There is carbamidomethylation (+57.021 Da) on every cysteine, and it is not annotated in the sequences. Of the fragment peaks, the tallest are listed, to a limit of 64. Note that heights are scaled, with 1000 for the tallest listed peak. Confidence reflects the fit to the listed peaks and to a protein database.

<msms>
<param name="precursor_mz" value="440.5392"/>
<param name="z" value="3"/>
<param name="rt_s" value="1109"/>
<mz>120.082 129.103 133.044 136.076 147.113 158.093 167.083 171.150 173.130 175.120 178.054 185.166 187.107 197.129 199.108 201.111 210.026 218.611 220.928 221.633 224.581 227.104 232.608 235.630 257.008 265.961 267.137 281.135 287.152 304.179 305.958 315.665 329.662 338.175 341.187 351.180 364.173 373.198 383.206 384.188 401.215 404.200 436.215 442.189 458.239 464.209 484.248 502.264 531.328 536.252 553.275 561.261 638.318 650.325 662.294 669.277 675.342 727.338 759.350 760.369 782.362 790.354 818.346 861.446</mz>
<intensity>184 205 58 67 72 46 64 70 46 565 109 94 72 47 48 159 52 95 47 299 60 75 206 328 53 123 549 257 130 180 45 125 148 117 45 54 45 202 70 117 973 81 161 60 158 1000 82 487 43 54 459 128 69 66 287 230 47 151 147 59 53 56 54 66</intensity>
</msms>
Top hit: FRCPPCTPER
Probability correct: 99%
Elemental formula: C55H86N18O16S2
Monoisotopic mass: 1318.5911 Da
Precursor error: +3.6 ppm
Bonds covered: 7 of 9
Protein: Insulin-like growth factor-binding protein 2 (IGFBP2, P18065)
Protein positions: 40-49
Protein's organism: Homo sapiens
Neutral mass: 1318.596 Da
Order taken from the database: F1-R2, P8-E9
Explained peaks:
| m/z | ion |
|---|---|
| 464.209 | b3 |
| 401.215 | y3 |
| 175.120 | y1 |
| 502.264 | y4 |
| 662.294 | y5 |
| 281.135 | b4(2+) |
| 232.608 | b3(2+) |
| 120.082 | immonium F |
| 304.179 | b2 |
| 436.215 | a3 |
| 201.111 | y3(2+) |
| 329.662 | b5(2+) |
| 759.350 | y6 |
| 287.152 | b2-NH3 |
| 561.261 | b4 |
| 384.188 | y3-NH3 |
| 484.248 | y4-H2O |
| 227.104 | int. PE |
| 383.206 | y3-H2O |
| 133.044 | immonium C(cam) |
| 790.354 | a6 |
| 818.346 | b6 |
| 199.108 | int. TP |
| 158.093 | y1-NH3 |

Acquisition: The biological material was derived from Homo sapiens. Sample details: material: conditioned medium; extract: GFP-trap immunoprecipitation after DTBP cross-linking. Digestion was done with trypsin. MS2 spectra: HCD, acquired on Q Exactive HF.